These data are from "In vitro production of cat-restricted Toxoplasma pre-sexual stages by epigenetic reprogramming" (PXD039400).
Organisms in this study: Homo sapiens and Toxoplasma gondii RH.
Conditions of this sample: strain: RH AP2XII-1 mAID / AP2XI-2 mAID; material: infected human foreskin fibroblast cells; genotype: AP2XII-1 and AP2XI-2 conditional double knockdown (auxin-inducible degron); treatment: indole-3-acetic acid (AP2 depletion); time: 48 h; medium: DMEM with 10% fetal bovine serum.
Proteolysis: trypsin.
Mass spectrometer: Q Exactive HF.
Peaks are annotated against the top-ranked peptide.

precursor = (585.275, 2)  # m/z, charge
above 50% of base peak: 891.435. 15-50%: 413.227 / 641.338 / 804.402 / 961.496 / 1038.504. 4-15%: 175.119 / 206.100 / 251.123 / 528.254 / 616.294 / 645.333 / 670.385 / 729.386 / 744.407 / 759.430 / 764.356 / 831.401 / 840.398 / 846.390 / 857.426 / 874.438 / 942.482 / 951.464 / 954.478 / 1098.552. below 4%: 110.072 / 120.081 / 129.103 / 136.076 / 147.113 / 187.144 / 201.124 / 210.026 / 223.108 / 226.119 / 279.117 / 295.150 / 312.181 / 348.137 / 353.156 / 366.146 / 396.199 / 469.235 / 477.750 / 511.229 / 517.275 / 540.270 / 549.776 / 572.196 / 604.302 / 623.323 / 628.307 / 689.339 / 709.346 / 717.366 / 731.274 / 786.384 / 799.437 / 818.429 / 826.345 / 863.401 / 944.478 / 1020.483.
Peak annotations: y1+ +R (175.12), y2+ +H (312.18), y3+ +T (413.23), y4+ +D (528.25), y5+ +I (641.34), y6+ +Y (804.40), y7+ +S (891.44), y8+ +F (1038.50), b2+ +MF (279.12), b3+ +S (366.15), y2-NH3+ (295.15), y3-NH3+ (396.20), y4-NH3+ (511.23), y5-H2O+ (623.32), y6-H2O+ (786.38), y8-H2O+ (1020.48), b3-H2O+ (348.14), a2+ (251.12), H immonium (110.07), F immonium (120.08), Y immonium (136.08)
Putative peptide: MFSYIDTHR - 0.99
Modifications: none; Source protein: Peroxisomal catalase (Q9XZD5); Position in protein: 344-352; Organism: Toxoplasma gondii; Precursor neutral mass: 1168.535 Da; Order not shown by the fragments: none